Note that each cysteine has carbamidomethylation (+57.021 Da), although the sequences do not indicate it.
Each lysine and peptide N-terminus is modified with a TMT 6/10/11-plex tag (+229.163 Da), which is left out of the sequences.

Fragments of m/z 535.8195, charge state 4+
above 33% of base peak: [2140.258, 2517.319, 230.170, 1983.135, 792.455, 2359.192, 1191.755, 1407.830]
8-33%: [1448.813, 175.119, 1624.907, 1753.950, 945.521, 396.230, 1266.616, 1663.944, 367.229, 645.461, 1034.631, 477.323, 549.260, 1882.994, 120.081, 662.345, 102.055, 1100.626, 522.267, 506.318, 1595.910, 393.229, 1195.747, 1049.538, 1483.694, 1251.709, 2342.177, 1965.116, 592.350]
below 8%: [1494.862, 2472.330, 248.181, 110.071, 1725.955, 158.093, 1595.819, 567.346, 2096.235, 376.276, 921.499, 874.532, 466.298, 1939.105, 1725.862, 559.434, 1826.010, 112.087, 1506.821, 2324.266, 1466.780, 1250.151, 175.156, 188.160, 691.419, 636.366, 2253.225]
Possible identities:
#1 IRETTDFKVDTK | good, 90%
Calculated monoisotopic mass: 2139.2508 Da
Error: -0.9 ppm
Backbone bonds with an ion: 5 of 11
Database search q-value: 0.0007
Protein match: Filamin-B (FLNB, O75369)
Protein's organism: Homo sapiens
Neutral mass: 2139.249 Da
Labelled peaks: 102.055 = E immonium, 112.087 = R-NH3 immonium, 120.081 = F immonium, 230.170 = whole tag, 376.276 = y1, 477.323 = y2, 592.350 = y3, 691.419 = y4, 945.521 = b6, 1195.747 = y6, 1494.862 = y9-H2O, 1663.944 = b10, 2140.258 = prec

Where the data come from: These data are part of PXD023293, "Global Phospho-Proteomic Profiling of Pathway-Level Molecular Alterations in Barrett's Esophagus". organism=Homo sapiens. Recorded for this sample: material: esophageal biopsy; multiplexed: Barrett's esophagus, paired adjacent normal and non-Barrett's control biopsies. The protease here was trypsin. MS/MS acquired on Q Exactive HF-X. Fragment peaks have been charge-reduced to 1+ wherever their charge could be determined.